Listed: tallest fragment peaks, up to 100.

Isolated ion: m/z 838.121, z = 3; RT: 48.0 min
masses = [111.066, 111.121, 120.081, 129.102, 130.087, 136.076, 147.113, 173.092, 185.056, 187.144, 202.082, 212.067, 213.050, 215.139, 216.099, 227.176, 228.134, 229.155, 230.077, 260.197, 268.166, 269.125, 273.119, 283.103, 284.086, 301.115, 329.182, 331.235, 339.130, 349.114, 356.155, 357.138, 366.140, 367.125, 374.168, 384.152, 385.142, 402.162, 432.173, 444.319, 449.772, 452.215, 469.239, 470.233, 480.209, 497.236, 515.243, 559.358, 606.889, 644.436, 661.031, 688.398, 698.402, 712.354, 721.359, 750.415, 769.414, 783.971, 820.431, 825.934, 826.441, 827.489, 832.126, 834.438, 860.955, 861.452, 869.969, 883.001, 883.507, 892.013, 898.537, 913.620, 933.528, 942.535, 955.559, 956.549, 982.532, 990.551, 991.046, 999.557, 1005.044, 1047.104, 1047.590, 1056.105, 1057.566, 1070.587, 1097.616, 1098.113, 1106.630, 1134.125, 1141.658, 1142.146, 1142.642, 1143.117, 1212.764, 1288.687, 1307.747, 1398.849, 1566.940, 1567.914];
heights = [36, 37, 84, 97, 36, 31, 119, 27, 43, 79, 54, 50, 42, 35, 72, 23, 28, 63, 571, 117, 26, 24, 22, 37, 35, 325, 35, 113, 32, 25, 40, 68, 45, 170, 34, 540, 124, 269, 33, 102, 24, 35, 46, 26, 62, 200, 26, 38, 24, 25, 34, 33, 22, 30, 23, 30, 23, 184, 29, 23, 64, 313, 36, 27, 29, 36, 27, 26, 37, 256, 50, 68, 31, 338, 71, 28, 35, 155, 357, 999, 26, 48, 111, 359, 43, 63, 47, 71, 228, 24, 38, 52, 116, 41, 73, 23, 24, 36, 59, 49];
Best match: DNATINTESPAWAIDRLSILALK (confident, 99%)
Elemental formula: C111H182N30O36
Theoretical neutral mass: 2511.3333 Da
Cleavages seen: 16 of 22
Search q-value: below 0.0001
Measured neutral mass: 2511.341 Da
Order not fixed by the main ion series: D1-N2, P10-A11, A13-D15, R16-L17, S18-I19
Peaks accounted for:
- y1, 147.113
- y2, 260.197
- y3, 331.235
- y4, 444.319
- y6, 644.436
- y8, 913.620
- y11, 1212.764
- y11++, 606.889
- y12, 1398.849
- y14, 1566.940
- y14++, 783.971
- y15++, 827.489
- y16++, 892.013
- y17++, 942.535
- y18++, 999.557
- y19++, 1056.105
- y20++, 1106.630
- y21++, 1142.146
- b2, 230.077
- b3, 301.115
- b4, 402.162
- b5, 515.243
- y1-H2O, 129.102
- y1-NH3, 130.087
- y16-H2O++, 883.001
- y17-H2O++, 933.528
- y18-H2O++, 990.551
- y18-NH3++, 991.046
- y19-NH3++, 1047.590
- y20-H2O++, 1097.616
- y20-NH3++, 1098.113
- b2-H2O, 212.067
- b2-NH3, 213.050
- b3-H2O, 283.103
- b3-NH3, 284.086
- b4-H2O, 384.152
- b5-H2O, 497.236
- a2, 202.082
- a3, 273.119
- a4, 374.168
- AT internal, 173.092
- TI-CO internal, 187.144
- TI internal, 215.139
- NT internal, 216.099
- IL internal, 227.176
- IN internal, 228.134
- TIN internal, 329.182
- NTES internal, 432.173
- y16-H2O++ M+1, 883.507
- y21++ M+1, 1142.642
Likely co-fragmented peptide: DGNFGEKYNVTFADGPLEALLSR (3+, m/z 838.42): y5 559.358, y6 688.398, y8 898.537, y9 955.559, y10 1070.587, y12 1288.687

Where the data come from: The study's record names Cellulophaga lytica and Pseudosulfitobacter pseudonitzschiae. Recorded for this sample: material: cells from agar colonies; medium: RMAR agar (1.2% agar). The peptides result from digestion with trypsin. Fragmentation: HCD; instrument: Orbitrap Exploris 480.